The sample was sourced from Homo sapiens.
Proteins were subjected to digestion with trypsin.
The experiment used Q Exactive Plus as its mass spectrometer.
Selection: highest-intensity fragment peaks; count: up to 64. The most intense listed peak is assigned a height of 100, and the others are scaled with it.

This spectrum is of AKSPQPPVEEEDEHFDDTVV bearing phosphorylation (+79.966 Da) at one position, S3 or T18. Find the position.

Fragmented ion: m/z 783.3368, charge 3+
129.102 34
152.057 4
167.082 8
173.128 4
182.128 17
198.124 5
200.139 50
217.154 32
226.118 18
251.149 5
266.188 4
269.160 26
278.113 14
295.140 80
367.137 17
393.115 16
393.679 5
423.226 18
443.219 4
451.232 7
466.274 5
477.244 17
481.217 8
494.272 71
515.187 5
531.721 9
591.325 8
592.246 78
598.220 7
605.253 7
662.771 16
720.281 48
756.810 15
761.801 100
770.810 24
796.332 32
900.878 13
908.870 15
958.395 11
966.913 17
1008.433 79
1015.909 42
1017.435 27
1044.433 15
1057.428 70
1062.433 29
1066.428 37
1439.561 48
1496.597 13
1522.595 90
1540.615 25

S3 is the site: AKS[+79.9663]PQPPVEEEDEHFDDTVV. There is a fit between b3+ at 367.137, b5+ at 592.246 and b17++ at 1015.909 and S3, and none between b3+ at 367.137, b5+ at 592.246 and b17++ at 1015.909 and T18.

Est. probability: 99%
Labelled peaks:
y2+	217.154
y8++	481.217
b2+	200.139
b3+	367.137
b5+	592.246
b7++	393.679
b8++	443.219
b15++	900.878
b16++	958.395
b17++	1015.909
b18++	1066.428
b2-H2O+	182.128
b3-H3PO4+	269.160
b5-H3PO4+	494.272
b6-H3PO4+	591.325
b17-H3PO4++	966.913
b18-H3PO4++	1017.435
b18-H2O++	1057.428
internal-S[+79.9663]PQ	393.115
internal-PPVE	423.226
internal-HFDD	515.187